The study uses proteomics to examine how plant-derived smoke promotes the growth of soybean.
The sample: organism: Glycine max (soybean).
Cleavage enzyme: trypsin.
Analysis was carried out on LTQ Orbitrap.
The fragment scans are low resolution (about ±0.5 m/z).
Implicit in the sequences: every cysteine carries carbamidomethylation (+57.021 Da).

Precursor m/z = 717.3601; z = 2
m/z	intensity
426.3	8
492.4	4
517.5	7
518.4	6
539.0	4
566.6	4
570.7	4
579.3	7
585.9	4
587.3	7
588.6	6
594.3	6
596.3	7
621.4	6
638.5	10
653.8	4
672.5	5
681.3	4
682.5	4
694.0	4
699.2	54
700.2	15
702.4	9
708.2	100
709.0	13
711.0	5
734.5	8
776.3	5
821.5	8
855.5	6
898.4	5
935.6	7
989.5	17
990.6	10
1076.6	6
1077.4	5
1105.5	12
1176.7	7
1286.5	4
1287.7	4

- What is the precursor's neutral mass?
  Using (m/z − 1.00728) × 2, the mass is 1432.706 Da.

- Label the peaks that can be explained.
  * 492.4 = y4
* 579.3 = y5
* 821.5 = y7
* 935.6 = y8
* 1105.5 = y10
* 1176.7 = y11
* 638.5 = y12++
* 855.5 = b9
* 1287.7 = b13
* 596.3 = b7-NH3
* 708.2 = precursor-H2O++

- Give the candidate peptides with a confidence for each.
  1. SAVAGLNEISESEK: very high, 98%